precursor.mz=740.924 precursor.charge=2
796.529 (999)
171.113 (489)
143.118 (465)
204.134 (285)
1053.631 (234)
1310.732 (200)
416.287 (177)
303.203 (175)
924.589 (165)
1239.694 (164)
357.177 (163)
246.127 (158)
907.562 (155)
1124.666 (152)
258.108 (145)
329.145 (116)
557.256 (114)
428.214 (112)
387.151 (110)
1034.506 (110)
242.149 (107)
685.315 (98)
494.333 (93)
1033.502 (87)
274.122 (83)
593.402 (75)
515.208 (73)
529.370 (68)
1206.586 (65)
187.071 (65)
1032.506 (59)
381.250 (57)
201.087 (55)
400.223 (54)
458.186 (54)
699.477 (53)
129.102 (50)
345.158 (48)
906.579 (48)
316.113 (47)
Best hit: GIADAEQPGLIIVGK, likely / AVADAEQPGLIIVGK, unlikely
Measured neutral mass: 1479.833 Da
Annotated peaks, taking the likeliest candidate: 129.102 is y1-H2O | 143.118 is a2 | 171.113 is b2 | 187.071 is int AD | 201.087 is int AE | 204.134 is y2 | 242.149 is b3 | 258.108 is int EQ | 303.203 is y3 | 316.113 is int DAE | 329.145 is int AEQ | 357.177 is b4 | 381.250 is int PGLI | 387.151 is int ADAE | 416.287 is y4 | 428.214 is b5 | 494.333 is int PGLII | 529.370 is y5 | 557.256 is b6 | 593.402 is int PGLIIV | 685.315 is b7 | 699.477 is y7 | 796.529 is y8 | 907.562 is y9-NH3 | 924.589 is y9 | 1053.631 is y10 | 1124.666 is y11 | 1239.694 is y12 | 1310.732 is y13

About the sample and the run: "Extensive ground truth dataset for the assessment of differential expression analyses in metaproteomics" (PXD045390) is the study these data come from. Proteins were proteolysed with trypsin. Fragmentation: HCD; instrument: Orbitrap Exploris 480.